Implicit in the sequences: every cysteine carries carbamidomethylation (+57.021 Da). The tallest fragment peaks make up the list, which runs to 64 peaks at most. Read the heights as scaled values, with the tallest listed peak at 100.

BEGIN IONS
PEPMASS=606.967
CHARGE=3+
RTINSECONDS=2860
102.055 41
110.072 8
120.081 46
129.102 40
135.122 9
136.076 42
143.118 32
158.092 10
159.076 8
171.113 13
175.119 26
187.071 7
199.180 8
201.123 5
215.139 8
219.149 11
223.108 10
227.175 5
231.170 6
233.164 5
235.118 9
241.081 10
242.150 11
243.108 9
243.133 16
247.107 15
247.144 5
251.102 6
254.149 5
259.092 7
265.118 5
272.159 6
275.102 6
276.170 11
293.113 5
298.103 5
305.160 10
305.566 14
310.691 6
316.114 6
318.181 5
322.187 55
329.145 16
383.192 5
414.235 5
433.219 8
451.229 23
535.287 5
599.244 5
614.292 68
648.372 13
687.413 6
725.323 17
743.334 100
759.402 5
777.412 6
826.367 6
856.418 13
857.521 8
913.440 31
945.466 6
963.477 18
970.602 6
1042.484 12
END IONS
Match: FKTTGLEEGIEYEFR - confident
Modifications: none; Formula: C83H123N19O27; Calculated monoisotopic mass: 1817.8836 Da; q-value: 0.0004; Protein: Titin (Ttn, A2ASS6); Residues: 24189-24203; Residues whose order the peaks leave open: F1-K2, T3-G5
Peak annotations:
- 102.055: E immonium
- 120.081: F immonium
- 136.076: Y immonium
- 143.118: int GL-CO
- 158.092: y1-NH3
- 159.076: int TG
- 171.113: int GL
- 175.119: y1
- 187.071: int EG
- 215.139: int LE-CO
- 241.081: int EE-H2O
- 243.133: int LE
- 254.149: int TGL-H2O
- 259.092: int EE
- 265.118: int EY-CO
- 272.159: int TGL
- 275.102: int EY-H2O
- 276.170: b2
- 293.113: int EY
- 298.103: int EEG-H2O
- 305.160: y2-NH3
- 316.114: int EEG
- 322.187: y2
- 433.219: y3-H2O
- 451.229: y3
- 535.287: b5
- 614.292: y4
- 648.372: b6
- 725.323: y5-H2O
- 743.334: y5
- 759.402: b7-H2O
- 777.412: b7
- 856.418: y6
- 913.440: y7
- 945.466: b9-H2O
- 963.477: b9
- 1042.484: y8

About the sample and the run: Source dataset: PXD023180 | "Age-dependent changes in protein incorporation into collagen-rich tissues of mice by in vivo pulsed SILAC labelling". The sample derives from Mus musculus. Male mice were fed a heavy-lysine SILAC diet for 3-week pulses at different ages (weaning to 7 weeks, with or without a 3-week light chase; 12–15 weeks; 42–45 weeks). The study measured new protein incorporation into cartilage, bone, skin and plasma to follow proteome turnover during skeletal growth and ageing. Recorded for this sample: treatment: pulsed SILAC heavy lysine diet. The protease here was trypsin. Fragmentation | HCD.